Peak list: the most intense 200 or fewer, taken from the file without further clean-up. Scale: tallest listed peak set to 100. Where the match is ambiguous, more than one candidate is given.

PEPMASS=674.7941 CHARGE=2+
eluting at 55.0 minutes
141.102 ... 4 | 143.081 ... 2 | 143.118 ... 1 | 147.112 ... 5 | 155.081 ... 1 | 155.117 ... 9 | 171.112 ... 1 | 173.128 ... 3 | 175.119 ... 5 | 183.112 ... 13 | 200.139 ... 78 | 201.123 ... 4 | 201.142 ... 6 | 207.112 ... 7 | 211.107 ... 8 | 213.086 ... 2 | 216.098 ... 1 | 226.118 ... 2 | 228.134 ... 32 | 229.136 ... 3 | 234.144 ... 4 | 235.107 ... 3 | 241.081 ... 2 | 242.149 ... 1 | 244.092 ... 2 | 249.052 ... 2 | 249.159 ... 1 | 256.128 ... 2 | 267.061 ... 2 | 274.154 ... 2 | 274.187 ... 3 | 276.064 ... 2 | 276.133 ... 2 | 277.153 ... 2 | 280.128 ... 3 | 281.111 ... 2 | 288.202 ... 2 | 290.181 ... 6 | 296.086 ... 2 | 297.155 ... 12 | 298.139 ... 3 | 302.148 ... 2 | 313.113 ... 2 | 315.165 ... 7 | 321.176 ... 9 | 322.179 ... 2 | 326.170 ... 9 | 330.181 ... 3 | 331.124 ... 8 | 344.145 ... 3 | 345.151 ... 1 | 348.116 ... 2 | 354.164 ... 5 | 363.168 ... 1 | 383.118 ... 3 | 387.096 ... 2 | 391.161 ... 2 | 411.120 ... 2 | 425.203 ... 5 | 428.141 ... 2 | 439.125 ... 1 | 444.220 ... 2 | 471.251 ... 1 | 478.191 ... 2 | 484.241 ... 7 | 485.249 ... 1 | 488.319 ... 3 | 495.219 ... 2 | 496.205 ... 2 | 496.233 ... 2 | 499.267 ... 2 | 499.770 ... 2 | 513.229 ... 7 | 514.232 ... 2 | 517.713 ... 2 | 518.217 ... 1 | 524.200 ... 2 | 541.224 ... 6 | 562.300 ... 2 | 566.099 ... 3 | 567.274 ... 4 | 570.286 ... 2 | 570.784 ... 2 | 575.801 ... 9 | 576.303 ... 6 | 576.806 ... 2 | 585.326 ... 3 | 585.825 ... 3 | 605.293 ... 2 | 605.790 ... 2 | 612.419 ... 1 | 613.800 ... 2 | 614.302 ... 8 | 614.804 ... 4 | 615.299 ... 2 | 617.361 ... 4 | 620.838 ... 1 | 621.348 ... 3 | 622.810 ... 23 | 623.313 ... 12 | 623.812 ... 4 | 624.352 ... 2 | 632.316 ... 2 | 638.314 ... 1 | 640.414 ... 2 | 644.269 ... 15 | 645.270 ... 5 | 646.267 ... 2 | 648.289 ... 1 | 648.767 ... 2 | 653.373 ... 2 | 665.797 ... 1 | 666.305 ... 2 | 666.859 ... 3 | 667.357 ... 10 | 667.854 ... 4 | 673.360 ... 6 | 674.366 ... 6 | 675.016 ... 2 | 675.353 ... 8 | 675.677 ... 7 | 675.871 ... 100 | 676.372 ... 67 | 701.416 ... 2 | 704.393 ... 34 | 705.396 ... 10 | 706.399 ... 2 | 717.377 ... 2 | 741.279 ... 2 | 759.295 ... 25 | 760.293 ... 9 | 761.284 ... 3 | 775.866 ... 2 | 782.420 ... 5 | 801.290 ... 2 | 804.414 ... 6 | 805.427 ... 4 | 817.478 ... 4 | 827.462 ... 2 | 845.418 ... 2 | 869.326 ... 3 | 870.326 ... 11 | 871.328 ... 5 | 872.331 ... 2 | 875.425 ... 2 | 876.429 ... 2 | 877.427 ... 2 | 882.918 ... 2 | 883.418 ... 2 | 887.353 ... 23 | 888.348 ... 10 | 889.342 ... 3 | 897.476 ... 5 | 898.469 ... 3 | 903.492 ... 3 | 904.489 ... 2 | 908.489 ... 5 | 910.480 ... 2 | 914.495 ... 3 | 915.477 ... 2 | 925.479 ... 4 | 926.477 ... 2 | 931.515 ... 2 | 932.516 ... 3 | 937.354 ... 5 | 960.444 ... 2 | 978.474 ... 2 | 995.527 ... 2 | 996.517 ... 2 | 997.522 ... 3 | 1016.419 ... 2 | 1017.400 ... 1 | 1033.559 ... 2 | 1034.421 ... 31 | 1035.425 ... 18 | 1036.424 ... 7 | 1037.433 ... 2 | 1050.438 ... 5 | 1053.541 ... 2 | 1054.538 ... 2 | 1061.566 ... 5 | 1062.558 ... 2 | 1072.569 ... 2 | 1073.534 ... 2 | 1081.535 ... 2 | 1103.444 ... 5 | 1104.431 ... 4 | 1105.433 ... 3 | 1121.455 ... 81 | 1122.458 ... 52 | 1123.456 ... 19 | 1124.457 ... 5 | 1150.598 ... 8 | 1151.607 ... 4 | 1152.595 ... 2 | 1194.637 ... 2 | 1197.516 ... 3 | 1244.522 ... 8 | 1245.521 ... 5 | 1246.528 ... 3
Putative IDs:
1. NLSFQDC(cam)YSSK	0.99
Mods: carbamidomethylation on C7; Formula: C57H85N15O21S; Calculated mass: 1347.5765 Da; Matched intensity: 45%; Bonds covered: 9 of 10; Protein: Enoyl-CoA hydratase, mitochondrial (ECHS1, P30084); Observed mass: 1347.574 Da; Order taken from the database: N1-L2
Fragment assignments: 147.112 y1 | 173.128 internal LS-CO | 183.112 internal LS-H2O | 200.139 a2 | 201.123 internal LS | 201.142 a2 isotope | 207.112 internal SF-CO | 211.107 b2-NH3 | 216.098 internal QD-CO | 228.134 b2 | 229.136 b2 isotope | 234.144 y2 | 235.107 internal SF | 244.092 internal QD | 276.064 internal DC(cam) | 276.133 internal FQ | 297.155 b3-H2O | 298.139 b3-NH3 | 315.165 b3 | 321.176 y3 | 322.179 y3 isotope | 363.168 internal SFQ | 391.161 internal FQD | 439.125 internal DC(cam)Y | 444.220 b4-H2O | 478.191 internal SFQD | 484.241 y4 | 517.713 y8(2+) | 518.217 y8(2+) isotope | 644.269 y5 | 645.270 y5 isotope | 741.279 y6-H2O | 759.295 y6 | 760.293 y6 isotope | 870.326 y7-NH3 | 871.328 y7-NH3 isotope | 872.331 y7-NH3 2nd isotope | 887.353 y7 | 1016.419 y8-H2O | 1017.400 y8-NH3 | 1034.421 y8 | 1035.425 y8 isotope | 1036.424 y8 2nd isotope | 1037.433 y8 3rd isotope | 1103.444 y9-H2O | 1104.431 y9-NH3 | 1105.433 y9-NH3 isotope | 1121.455 y9 | 1122.458 y9 isotope | 1123.456 y9 2nd isotope | 1124.457 y9 3rd isotope

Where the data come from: The material is from Homo sapiens. Sample conditions: strain: NB4; material: cells; medium: RPMI-1640; method: label-free nanoLC-MS/MS, Q Exactive, Top10 HCD. Tandem mass spectra were obtained by HCD.